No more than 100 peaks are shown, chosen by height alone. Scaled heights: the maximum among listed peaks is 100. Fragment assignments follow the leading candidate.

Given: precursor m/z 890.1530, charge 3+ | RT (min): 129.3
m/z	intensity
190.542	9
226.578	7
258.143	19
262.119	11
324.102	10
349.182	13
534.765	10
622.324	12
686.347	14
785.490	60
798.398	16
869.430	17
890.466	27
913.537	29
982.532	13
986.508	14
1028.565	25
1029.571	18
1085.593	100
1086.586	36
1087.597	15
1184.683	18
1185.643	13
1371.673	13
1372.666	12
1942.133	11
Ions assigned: 349.182 is y3 | 785.490 is y7 | 913.537 is y9 | 1028.565 is y10 | 1085.593 is y11 | 1184.683 is y12 | 258.143 is b2 | 798.398 is b7 | 869.430 is b8 | 982.532 is b9 | 1371.673 is b13 | 262.119 is internal NF | 1029.571 is y10 M+1 | 1372.666 is b13 M+1
Candidates:
1. [Carbamidomethyl]-LSPDTVQAINFAGLVGDGAPLIISSR (prob. 0.35)
Measured neutral mass: 2667.437 Da

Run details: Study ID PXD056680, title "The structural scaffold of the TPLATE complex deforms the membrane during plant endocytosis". The sample material stems from Arabidopsis thaliana. The study determines the structure and flexibility of the plant TPLATE endocytic complex by integrative structural approaches including crosslinking mass spectrometry. Purified TPLATE complex crosslinked with DSSO in solution, reduced, alkylated, Trypsin/LysC digested; nanoLC on 50 cm μPAC C18 column, Orbitrap Fusion Lumos data-dependent acquisition with stepped HCD. Protein digestion was performed with trypsin.